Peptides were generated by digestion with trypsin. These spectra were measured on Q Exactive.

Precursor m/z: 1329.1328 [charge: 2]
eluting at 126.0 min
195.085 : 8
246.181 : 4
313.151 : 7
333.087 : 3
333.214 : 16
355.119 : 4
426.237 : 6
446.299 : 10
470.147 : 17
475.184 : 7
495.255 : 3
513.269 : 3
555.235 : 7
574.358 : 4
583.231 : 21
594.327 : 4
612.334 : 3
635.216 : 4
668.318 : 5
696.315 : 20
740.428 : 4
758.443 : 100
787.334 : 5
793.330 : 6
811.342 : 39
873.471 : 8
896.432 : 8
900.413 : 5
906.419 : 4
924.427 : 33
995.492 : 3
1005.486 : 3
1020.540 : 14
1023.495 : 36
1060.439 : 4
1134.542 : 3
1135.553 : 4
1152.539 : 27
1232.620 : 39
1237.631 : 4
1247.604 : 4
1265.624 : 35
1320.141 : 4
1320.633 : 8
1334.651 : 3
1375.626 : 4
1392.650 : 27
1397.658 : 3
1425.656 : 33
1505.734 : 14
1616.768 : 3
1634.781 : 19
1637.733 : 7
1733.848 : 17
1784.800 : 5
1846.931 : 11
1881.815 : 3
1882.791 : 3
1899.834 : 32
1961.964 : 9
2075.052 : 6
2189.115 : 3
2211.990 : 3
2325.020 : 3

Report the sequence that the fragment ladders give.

For precursor m/z 1329.1328 and charge 2+: neutral mass 2656.251 Da.

y ions: C-terminus first, starting mass water plus a proton (19.018):
y2 246.181: +227.163 = a gap, perhaps K + V
y3 333.214: +87.033 = S
y4 446.299: +113.085 = L/I
y5 574.358: +128.059 = Q
y7 758.443: +184.085 = a gap, perhaps P + S
y8 873.471: +115.028 = D
y9 1020.540: +147.069 = F
y11 1232.620: +212.080 = a gap, perhaps D + P
y12 1392.650: +160.030 = C(+57.02)
y13 1505.734: +113.084 = L/I
y14 1634.781: +129.047 = E
y15 1733.848: +99.067 = V
y16 1846.931: +113.083 = L/I
y17 1961.964: +115.033 = D
y18 2075.052: +113.088 = L/I
Remaining mass between the last y ion and MH+: 582.21 = unidentified residues

Start at 1.007 (a proton) and follow the b series from the N-terminus:
b ion 355.119: +354.112 = unidentified residues
b ion 470.147: +115.028 = D
b ion 583.231: +113.084 = L/I
b ion 696.315: +113.084 = L/I
b ion 811.342: +115.027 = D
b ion 924.427: +113.085 = L/I
b ion 1023.495: +99.068 = V
b ion 1152.539: +129.044 = E
b ion 1265.624: +113.085 = L/I
b ion 1425.656: +160.032 = C(+57.02)
b ion 1637.733: +212.077 = a gap, perhaps D + P
b ion 1784.800: +147.067 = F
b ion 1899.834: +115.034 = D
b ion 2211.990: +312.156 = unidentified residues

Partial sequence: [gap 354.112]DLLDLVELC(+57.02)[gap 212.077]FD[gap 184.085]QLS[gap 227.163]. L stands for leucine or isoleucine, which have the same mass.

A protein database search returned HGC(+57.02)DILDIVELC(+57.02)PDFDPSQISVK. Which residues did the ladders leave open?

- HGC(+57.02): calculated 354.111, observed 354.112
- PD: calculated 212.080, observed 212.077
- PS: calculated 184.085, observed 184.085
- VK: calculated 227.163, observed 227.163
Calculated mass 2656.251 Da; observed 2656.251 Da.

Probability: 0.99
Ions assigned:
246.181 → y2+
333.214 → y3+
446.299 → y4+
574.358 → y5+
758.443 → y7+
873.471 → y8+
1020.540 → y9+
1232.620 → y11+
1392.650 → y12+
1505.734 → y13+
1634.781 → y14+
1733.848 → y15+
1846.931 → y16+
1961.964 → y17+
2075.052 → y18+
355.119 → b3+
470.147 → b4+
583.231 → b5+
696.315 → b6+
811.342 → b7+
924.427 → b8+
1023.495 → b9+
1152.539 → b10+
1265.624 → b11+
1425.656 → b12+
1637.733 → b14+
1784.800 → b15+
1899.834 → b16+
2211.990 → b19+
740.428 → y7-H2O+
1375.626 → y12-NH3+
1616.768 → y14-H2O+
793.330 → b7-H2O+
906.419 → b8-H2O+
1005.486 → b9-H2O+
1247.604 → b11-H2O+
1881.815 → b16-H2O+
555.235 → a5+
668.318 → a6+
896.432 → a8+
1237.631 → a11+
1397.658 → a12+
1320.141 → precursor-H2O++
1320.633 → precursor-NH3++
313.151 → internal-PSQ
333.087 → internal-GC(+57.02)D
426.237 → internal-PSQI
475.184 → internal-PDFD
513.269 → internal-PSQIS
612.334 → internal-PSQISV